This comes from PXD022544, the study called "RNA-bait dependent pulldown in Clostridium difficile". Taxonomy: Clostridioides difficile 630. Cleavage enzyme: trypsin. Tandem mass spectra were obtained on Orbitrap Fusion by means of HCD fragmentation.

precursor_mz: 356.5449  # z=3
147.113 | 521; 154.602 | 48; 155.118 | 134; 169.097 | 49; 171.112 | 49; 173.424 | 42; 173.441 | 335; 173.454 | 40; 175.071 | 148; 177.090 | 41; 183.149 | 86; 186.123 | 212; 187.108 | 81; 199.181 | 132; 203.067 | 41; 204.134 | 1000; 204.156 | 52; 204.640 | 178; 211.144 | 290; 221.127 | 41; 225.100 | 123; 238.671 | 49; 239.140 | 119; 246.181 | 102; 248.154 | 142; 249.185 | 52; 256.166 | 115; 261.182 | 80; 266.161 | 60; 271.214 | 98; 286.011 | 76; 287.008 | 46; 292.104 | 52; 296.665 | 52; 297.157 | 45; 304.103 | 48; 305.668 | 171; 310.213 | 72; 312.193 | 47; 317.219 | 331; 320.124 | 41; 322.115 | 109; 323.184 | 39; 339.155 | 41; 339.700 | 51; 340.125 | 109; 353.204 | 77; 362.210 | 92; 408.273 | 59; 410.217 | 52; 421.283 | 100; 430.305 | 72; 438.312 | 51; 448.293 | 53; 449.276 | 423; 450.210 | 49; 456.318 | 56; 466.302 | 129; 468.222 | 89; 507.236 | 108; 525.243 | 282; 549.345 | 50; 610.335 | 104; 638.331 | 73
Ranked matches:
1. DSHKGIIIGK - 0.99
Calculated monoisotopic mass: 1066.6135 Da
Matched intensity: 44%
Cleavages seen: 8 of 9
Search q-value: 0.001
From protein: GTPase Era (era, Q182C3)
Location: 237-246
Fragment assignments: y1 at 147.113, a2 at 175.071, y2-H2O at 186.123, y2-NH3 at 187.108, b2 at 203.067, y2 at 204.134, y3 at 317.219, b3-H2O at 322.115, internal HKG at 323.184, b3 at 340.125, internal SHKG at 410.217, y4 at 430.305, b4-H2O at 450.210, b4 at 468.222, b5-H2O at 507.236, b5 at 525.243, a6 at 610.335, b6 at 638.331